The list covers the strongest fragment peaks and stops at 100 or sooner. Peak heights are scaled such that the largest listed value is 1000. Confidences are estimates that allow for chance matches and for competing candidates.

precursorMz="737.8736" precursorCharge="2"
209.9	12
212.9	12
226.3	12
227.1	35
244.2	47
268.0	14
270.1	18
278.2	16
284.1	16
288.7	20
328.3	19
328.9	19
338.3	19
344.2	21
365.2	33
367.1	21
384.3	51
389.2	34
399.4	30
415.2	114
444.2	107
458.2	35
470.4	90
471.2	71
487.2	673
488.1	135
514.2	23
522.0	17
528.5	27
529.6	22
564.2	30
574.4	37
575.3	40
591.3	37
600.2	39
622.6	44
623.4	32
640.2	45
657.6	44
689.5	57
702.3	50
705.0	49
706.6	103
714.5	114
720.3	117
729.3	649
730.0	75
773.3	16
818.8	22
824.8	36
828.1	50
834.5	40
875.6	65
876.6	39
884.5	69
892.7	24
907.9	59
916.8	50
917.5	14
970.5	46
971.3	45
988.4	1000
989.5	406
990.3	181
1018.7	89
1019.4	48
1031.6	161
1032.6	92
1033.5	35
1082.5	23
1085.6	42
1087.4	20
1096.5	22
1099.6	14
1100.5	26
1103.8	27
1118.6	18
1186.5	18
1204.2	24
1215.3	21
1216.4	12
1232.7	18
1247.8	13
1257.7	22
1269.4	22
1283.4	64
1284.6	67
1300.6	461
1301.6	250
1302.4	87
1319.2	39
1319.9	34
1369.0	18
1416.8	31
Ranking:
1. RSQDLGVQFPGDR (confidence 99%)
Calculated mass: 1473.7324 Da
Share of listed intensity explained: 63%
Bonds covered: 6 of 12
Matched peaks: 227.1 -> b2-NH3, 244.2 -> b2, 344.2 -> a3, 444.2 -> y4, 470.4 -> b4-NH3, 487.2 -> b4, 488.1 -> b4 13C, 591.3 -> y5, 600.2 -> b5, 640.2 -> b6-NH3, 702.3 -> y6-NH3, 729.3 -> prec-H2O^2, 875.6 -> y8, 876.6 -> y8 13C, 884.5 -> b8, 970.5 -> y9-H2O, 988.4 -> y9, 989.5 -> y9 13C, 1031.6 -> b9, 1032.6 -> b9 13C, 1085.6 -> y10-H2O, 1283.4 -> b12-NH3, 1300.6 -> b12, 1301.6 -> b12 13C

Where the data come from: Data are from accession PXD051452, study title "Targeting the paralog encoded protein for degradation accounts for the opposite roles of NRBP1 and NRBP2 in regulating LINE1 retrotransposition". Taxonomy: Homo sapiens. The study asks how the paralogous pseudokinases NRBP1 and NRBP2 regulate LINE1 retrotransposition. Endogenous NRBP1/2 was immunoprecipitated from MCF-7 cells with an antibody recognising both proteins and compared with a normal rabbit IgG control, in three replicates, to define the interactome. Conditions of this sample: strain: MCF-7; material: cells; extract: immunoprecipitate, in-gel trypsin digest. The peptides come from proteins digested with trypsin. The fragment scans are low resolution (about ±0.5 m/z).